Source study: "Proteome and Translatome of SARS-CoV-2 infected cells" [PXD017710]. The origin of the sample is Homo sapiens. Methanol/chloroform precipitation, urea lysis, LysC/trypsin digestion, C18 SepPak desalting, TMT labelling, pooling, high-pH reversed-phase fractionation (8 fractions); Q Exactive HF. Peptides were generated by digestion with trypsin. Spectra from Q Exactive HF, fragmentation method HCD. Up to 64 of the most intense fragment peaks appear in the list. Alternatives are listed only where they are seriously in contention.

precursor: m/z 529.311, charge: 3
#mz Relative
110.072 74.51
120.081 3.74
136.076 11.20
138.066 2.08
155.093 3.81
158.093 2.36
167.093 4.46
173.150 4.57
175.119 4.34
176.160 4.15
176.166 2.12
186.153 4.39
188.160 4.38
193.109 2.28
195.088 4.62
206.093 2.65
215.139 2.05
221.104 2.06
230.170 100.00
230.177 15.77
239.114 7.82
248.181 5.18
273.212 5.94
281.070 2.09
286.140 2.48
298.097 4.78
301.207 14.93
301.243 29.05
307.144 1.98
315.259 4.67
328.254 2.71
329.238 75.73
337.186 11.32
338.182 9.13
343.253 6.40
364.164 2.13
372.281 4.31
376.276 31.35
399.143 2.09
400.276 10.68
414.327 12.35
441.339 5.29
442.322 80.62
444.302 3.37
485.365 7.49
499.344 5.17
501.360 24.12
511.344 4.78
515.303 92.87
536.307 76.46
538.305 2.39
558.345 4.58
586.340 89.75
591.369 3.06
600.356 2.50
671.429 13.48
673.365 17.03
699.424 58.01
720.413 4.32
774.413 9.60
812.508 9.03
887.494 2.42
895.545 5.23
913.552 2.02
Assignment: (tmt)-AVDALLTHC(cam)K(tmt)
Confidence: 0.99
PTMs: a TMT 6/10/11-plex tag on the N-terminus, carbamidomethylation on C9 and a TMT 6/10/11-plex tag on K10
Molecular formula: C64[13C]8H122N16[15N]2O19S
Theoretical neutral mass: 1584.9063 Da
Bonds covered: 9 of 9
Organism: Homo sapiens
Measured neutral mass: 1584.911 Da
Order taken from the database: none
Labelled peaks:
- tag ion, 230.170
- b3, 515.303
- b4, 586.340
- y2, 536.307
- immonium H, 110.072
- b5, 699.424
- y1, 376.276
- y3, 673.365
- b1, 301.207
- a5, 671.429
- y3++, 337.186
- b2, 400.276
- y4, 774.413
- b6, 812.508
- int(TH), 239.114
- a1, 273.212
- b7-H2O, 895.545
- int(HC(cam)), 298.097
- a4, 558.345
- a2, 372.281
- int(VDA), 286.140
- y5, 887.494
- int(THC(cam)), 399.143
- int(TH-H2O), 221.104
- int(LT), 215.139
- b7, 913.552